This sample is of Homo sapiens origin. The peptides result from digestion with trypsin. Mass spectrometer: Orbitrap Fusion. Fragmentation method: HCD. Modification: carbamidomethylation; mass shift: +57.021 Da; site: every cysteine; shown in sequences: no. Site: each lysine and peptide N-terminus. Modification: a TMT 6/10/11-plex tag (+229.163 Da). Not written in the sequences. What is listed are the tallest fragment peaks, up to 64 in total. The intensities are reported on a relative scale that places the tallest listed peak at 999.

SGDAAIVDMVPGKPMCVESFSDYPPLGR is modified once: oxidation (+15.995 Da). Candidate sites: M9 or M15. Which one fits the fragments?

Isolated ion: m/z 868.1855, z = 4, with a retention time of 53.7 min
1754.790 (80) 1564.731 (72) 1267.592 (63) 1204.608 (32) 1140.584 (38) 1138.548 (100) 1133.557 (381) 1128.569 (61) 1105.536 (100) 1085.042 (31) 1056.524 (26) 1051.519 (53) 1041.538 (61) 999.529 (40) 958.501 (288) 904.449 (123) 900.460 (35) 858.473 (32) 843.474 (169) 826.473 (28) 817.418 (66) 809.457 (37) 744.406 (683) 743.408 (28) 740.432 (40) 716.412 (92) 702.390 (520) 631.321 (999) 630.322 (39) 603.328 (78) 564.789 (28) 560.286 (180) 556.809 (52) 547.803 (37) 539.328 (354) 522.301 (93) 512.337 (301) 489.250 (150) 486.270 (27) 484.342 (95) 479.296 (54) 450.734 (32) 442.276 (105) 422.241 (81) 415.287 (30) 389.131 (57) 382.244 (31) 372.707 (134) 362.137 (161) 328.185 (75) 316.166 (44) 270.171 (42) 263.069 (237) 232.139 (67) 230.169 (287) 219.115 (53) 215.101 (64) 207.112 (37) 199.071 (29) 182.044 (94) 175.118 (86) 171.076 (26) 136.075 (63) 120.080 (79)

It is M9, and not M15, that fits b9+ at 1105.536, y18++ at 1133.557 and y15+ at 1754.790. The answer is M9, corresponding to SGDAAIVDM(ox)VPGKPMCVESFSDYPPLGR.

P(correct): 0.99
Fragment assignments: [(120.080, "imm F"), (136.075, "imm Y"), (175.118, "y1+"), (215.101, "internal-VD"), (230.169, "intact tag"), (232.139, "y2+"), (263.069, "internal-DM(ox)"), (270.171, "y5++"), (328.185, "internal-IVD"), (362.137, "internal-VDM(ox)"), (389.131, "internal-PMC"), (415.287, "internal-GK"), (442.276, "y4+"), (489.250, "b3+"), (512.337, "internal-PGK"), (522.301, "y5-NH3+"), (539.328, "y5+"), (560.286, "b4+"), (603.328, "a5+"), (631.321, "b5+"), (702.390, "y6+"), (716.412, "a6+"), (740.432, "internal-PGKPM"), (744.406, "b6+"), (817.418, "y7+"), (843.474, "b7+"), (858.473, "b13++"), (900.460, "internal-PGKPMC"), (904.449, "y8+"), (958.501, "b8+"), (1041.538, "b9-CH4SO+"), (1051.519, "y9+"), (1056.524, "y16++"), (1085.042, "y17++"), (1105.536, "b9+"), (1133.557, "y18++"), (1138.548, "y10+"), (1204.608, "b10+"), (1267.592, "y11+"), (1754.790, "y15+")]